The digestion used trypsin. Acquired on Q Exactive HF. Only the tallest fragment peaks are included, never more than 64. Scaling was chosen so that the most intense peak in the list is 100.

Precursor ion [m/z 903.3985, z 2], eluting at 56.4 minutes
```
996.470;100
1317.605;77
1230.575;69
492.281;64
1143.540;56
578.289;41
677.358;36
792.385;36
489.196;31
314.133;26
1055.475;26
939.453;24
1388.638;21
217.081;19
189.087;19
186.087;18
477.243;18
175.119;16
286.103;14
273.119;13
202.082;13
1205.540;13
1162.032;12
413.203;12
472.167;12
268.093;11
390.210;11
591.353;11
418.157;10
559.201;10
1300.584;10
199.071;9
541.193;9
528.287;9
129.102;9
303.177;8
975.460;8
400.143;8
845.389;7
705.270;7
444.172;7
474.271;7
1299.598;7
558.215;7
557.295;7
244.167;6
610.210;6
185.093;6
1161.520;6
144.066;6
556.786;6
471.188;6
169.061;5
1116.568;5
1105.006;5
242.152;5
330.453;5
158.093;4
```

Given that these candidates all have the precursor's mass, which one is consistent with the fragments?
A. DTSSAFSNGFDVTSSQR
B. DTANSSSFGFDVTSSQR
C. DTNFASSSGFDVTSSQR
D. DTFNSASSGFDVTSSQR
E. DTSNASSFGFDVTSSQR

Candidate E. Ion matches (b and y): 10 for A, 14 for B, 10 for C, 10 for D and 16 for E.

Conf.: 99%
Interpreted peaks:
ion	m/z
y1	175.119
y2	303.177
y3	390.210
y4	477.243
y5	578.289
y6	677.358
y7	792.385
y8	939.453
y9	996.470
y10	1143.540
y11	1230.575
y12	1317.605
y13	1388.638
b2	217.081
b4	418.157
b5	489.196
y1-NH3	158.093
y12-H2O	1299.598
y12-NH3	1300.584
b2-H2O	199.071
b3-H2O	286.103
b4-H2O	400.143
b5-H2O	471.188
b5-NH3	472.167
b6-H2O	558.215
b6-NH3	559.201
a2	189.087
internal NA	186.087
internal SN	202.082
internal SNA	273.119